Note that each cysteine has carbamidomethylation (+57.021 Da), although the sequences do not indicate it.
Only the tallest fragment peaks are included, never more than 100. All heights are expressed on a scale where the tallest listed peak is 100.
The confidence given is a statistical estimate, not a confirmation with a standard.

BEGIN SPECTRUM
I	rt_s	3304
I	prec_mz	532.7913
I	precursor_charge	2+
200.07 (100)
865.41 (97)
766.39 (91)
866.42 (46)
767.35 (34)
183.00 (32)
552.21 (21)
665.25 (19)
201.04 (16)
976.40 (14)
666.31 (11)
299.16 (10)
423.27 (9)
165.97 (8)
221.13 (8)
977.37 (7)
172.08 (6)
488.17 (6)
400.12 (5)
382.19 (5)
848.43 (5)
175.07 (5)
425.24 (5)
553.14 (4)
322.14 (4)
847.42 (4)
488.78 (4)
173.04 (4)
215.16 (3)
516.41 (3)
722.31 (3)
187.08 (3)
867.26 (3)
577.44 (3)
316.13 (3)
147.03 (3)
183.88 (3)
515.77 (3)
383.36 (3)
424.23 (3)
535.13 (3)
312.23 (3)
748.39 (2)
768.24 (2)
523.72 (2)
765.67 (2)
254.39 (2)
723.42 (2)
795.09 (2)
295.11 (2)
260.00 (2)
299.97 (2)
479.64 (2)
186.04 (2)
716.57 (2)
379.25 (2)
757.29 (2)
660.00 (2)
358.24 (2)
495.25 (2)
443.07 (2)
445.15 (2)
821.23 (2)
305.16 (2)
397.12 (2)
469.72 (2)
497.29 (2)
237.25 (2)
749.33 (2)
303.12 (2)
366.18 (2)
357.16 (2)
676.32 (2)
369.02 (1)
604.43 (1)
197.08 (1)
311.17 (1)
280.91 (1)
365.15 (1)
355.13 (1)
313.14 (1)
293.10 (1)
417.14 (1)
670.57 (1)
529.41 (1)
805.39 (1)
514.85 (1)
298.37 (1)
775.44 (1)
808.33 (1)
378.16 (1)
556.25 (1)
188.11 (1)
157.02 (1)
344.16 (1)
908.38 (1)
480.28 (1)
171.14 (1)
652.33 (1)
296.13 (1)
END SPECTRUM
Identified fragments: 175.07 (y1+) | 322.14 (y2+) | 423.27 (y3+) | 552.21 (y4+) | 665.25 (y5+) | 766.39 (y6+) | 865.41 (y7+) | 200.07 (b2+) | 299.16 (b3+) | 400.12 (b4+) | 535.13 (y4-NH3+) | 748.39 (y6-H2O+) | 847.42 (y7-H2O+) | 848.43 (y7-NH3+) | 976.40 (y8-NH3+) | 183.00 (b2-NH3+) | 382.19 (b4-H2O+) | 172.08 (a2+) | 523.72 (prec-H2O++) | 424.23 (y3+ isotope) | 553.14 (y4+ isotope) | 767.35 (y6+ isotope) | 866.42 (y7+ isotope) | 977.37 (y8-NH3+ isotope)
Sequence: AQVTLETFR 0.99
Molecular formula: C47H77N13O15
Theoretical neutral mass: 1063.5662 Da
Precursor mass error: +1.7 ppm
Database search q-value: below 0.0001
From protein: Acetate kinase (ackA, D6GU68)
Protein's organism: Filifactor alocis
Residues whose order the peaks leave open: A1-Q2

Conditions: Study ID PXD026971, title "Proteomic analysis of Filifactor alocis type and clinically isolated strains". Taxon: Filifactor alocis. The study compares the whole proteomes of a Filifactor alocis reference strain and nine clinical oral isolates by label-free quantification, in triplicate cultures per strain. Strains carrying the RTX toxin gene ftxA are compared with strains lacking it. Plate-grown cells (FAA, anaerobic, 3 days) suspended in PBS, digested with PreOmics iST kit; nano-LC C18 (EASY-Spray) 110 min gradient, Orbitrap Fusion DDA, HCD ion trap MS/MS; pooled reference sample for Progenesis label-free quantification. Sample conditions: material: cells; medium: fastidious anaerobe agar; time: 3 days; extract: tryptic digest (PreOmics iST). The digest was prepared with trypsin. Acquired on Orbitrap Fusion with HCD. Fragment masses are of low resolution, good to about 0.5 m/z.